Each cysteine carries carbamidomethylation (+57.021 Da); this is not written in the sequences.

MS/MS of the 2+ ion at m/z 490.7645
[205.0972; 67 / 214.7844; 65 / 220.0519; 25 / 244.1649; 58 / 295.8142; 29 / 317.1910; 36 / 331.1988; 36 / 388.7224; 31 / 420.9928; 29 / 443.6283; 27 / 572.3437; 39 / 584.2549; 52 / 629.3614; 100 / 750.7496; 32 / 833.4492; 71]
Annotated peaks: y6+ (629.3614), y8+ (833.4492), b2+ (205.0972), y2+ (244.1649), y5+ (572.3437), y3+ (331.1988), y7++ (388.7224)
Peptide: FGFGAK[Acetyl]SPK, 99%
Mods: acetylation on K6
Formula: C47H69N11O12
Precursor error: +1.8 ppm
Intensity explained: 58%
Bonds covered: 6 of 8
From protein: Neuroblast differentiation-associated protein AHNAK (AHNAK, Q09666)
Protein positions: 4980-4988
Species: Homo sapiens

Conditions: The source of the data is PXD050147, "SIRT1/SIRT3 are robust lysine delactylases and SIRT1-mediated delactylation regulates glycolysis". Sample from Homo sapiens. Digestion of the proteins employed trypsin. Instrument: Q Exactive HF; fragmentation: HCD.